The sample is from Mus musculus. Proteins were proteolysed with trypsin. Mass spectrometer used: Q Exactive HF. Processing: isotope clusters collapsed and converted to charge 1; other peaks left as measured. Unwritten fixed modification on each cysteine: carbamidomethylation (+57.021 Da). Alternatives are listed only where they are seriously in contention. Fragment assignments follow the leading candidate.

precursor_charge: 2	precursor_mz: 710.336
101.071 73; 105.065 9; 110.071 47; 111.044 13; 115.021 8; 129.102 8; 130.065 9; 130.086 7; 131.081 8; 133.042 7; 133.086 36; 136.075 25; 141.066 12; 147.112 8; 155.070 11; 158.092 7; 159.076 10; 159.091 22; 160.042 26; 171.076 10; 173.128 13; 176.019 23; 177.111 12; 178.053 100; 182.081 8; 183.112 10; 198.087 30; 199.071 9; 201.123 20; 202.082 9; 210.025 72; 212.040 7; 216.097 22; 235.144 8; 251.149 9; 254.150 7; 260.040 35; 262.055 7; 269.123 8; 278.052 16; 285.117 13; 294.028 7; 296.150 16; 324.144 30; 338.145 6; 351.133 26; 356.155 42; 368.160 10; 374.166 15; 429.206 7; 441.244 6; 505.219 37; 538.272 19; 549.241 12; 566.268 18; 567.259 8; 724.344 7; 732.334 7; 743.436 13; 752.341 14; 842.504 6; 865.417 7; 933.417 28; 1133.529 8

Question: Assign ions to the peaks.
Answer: 182.08 [y1], 368.16 [y2], 505.22 [y3], 933.42 [y7], 1133.53 [y9], 159.08 [b2], 374.17 [b4], 141.07 [b2-H2O], 269.12 [b3-H2O], 356.16 [b4-H2O], 131.08 [a2], 429.21 [ISNN internal], 101.07 [imm(Q)], 110.07 [imm(H)], 136.08 [imm(Y)], 159.09 [imm(W)]

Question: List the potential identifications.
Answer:
1. ASQSISNNLHWY, high, 99%

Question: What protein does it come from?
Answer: Immunoglobulin kappa chain variable 5-43 (Igkv5-43, A0A0B4J1J2), residues 45 to 56.

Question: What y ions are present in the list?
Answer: y1, y2, y3, y7 and y9.